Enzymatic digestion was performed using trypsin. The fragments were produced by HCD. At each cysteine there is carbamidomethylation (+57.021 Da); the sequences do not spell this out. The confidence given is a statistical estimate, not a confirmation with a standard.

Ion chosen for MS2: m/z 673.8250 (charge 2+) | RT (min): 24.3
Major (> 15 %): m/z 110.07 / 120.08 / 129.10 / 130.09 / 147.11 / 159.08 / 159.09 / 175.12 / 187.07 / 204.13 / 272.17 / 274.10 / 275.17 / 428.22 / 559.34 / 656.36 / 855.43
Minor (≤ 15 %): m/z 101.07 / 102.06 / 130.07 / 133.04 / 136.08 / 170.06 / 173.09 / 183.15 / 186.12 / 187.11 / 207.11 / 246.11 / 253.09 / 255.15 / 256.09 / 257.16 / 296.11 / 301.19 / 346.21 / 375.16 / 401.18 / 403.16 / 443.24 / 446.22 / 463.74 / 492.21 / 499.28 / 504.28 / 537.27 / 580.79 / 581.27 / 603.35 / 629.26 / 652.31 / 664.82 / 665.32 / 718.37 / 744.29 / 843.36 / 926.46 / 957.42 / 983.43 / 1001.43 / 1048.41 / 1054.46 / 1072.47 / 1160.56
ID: DASFAHDVGTAAGK, probability 99%
Modifications: none
Chemical formula: C57H87N17O21
Calculated mass: 1345.6262 Da
Precursor mass error: +6.8 ppm
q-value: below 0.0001
Residues whose order the peaks leave open: D1-A2, G9-T10
Interpreted peaks: 129.10 is y1-H2O, 204.13 is y2, 147.11 is y1, 110.07 is immonium H, 855.43 is y9, 187.07 is b2, 428.22 is y9++, 159.08 is a2, 120.08 is immonium F, 130.09 is y1-NH3, 274.10 is b3, 275.17 is y3, 718.37 is y8, 403.16 is b4-H2O, 665.32 is parent-NH3++, 580.79 is y12++, 186.12 is y2-H2O, 504.28 is y6, 492.21 is b5, 256.09 is b3-H2O, 744.29 is b7, 346.21 is y4, 926.46 is y10, 463.74 is y10++, 983.43 is b10-H2O, 843.36 is b8, 537.27 is y11++, 257.16 is y3-H2O, 253.09 is internal-HD, 246.11 is a3, 603.35 is y7, 1001.43 is b10, 187.11 is y2-NH3, 1054.46 is b11-H2O, 629.26 is b6, 664.82 is parent-H2O++, 1160.56 is y12, 173.09 is internal-TA, 1072.47 is b11